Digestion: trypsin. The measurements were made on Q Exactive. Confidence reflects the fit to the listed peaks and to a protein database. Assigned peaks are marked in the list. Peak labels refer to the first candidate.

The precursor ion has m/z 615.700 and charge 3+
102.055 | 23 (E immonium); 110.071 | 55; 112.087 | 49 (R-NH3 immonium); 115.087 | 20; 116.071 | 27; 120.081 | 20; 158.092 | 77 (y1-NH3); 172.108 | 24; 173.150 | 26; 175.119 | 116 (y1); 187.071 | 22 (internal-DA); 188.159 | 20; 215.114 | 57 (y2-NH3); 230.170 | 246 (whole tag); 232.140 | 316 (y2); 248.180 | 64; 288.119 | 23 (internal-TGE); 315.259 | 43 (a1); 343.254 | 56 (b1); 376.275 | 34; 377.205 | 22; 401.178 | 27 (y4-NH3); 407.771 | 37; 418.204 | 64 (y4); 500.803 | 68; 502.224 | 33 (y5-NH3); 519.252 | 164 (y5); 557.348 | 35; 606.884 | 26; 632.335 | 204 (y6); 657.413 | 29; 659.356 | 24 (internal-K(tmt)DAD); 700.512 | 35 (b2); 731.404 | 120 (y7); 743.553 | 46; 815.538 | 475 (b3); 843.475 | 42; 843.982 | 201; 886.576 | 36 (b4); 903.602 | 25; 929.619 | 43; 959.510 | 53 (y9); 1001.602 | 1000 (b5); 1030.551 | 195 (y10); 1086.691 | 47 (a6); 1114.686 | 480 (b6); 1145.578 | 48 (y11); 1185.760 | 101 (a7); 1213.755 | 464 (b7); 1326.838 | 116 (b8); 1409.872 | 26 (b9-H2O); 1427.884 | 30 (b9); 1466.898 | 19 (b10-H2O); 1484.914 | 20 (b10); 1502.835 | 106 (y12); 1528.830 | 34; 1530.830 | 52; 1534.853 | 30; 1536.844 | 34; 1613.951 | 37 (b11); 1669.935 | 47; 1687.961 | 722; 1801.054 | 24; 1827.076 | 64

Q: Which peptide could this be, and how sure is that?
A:
1. (tmt)-IK(tmt)DADLVITGEGR | 99%

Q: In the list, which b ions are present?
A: b1, b2, b3, b4, b5, b6, b7, b8, b9, b10 and b11.

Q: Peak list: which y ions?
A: y1, y2, y4, y5, y6, y7, y9, y10, y11 and y12.